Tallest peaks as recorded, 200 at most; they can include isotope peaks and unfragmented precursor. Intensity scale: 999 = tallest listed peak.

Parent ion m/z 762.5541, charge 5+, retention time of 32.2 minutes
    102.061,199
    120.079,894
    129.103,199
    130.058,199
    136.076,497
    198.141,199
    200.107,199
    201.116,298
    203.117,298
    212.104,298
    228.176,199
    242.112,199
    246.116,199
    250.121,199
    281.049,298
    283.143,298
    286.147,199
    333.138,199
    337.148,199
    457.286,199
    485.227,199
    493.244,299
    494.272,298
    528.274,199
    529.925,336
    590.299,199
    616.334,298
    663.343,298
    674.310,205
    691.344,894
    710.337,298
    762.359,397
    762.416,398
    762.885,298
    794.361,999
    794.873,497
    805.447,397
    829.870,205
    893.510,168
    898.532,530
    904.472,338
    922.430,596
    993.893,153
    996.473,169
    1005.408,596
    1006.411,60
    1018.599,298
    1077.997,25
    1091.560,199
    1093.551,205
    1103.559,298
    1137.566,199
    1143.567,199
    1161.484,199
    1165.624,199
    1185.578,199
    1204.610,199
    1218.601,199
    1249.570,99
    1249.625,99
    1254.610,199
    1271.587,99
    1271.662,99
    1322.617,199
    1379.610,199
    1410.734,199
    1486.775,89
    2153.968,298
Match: MVLSGEGSDEIFGGYLYFANAPNASDFHQEC(+57.02)VKR
Chance of being right: 0.90
Molecular formula: C168H246N44O54S2; Mass error: +1.1 ppm; Explained intensity: 35%; Neutral mass: 3807.734 Da; Order taken from the database: M1-G7, S8-E10, I11-G13, Y15-L16, Y17-F18, A19-N20, P22-D26, F27-Q29, E30-R34
Peaks accounted for:
ion	m/z
F immonium	120.079
Y immonium	136.076
a2	203.117
y13^3+	529.925
b7	674.310
y5	691.344
y13^2+	794.361
y14^2+	829.870
y16^2+	922.430
b10	1005.408
b10 13C	1006.411
y8	1103.559
b13	1322.617
b14	1379.610
y18	2153.968

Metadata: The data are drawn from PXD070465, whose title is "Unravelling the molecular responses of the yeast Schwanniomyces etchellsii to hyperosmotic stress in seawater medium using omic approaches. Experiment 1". Sample details: organism: Schwanniomyces etchellsii; strain: CECT 11406; material: yeast cells. Digestion was done with trypsin. Tandem mass spectra were obtained on TripleTOF 6600+.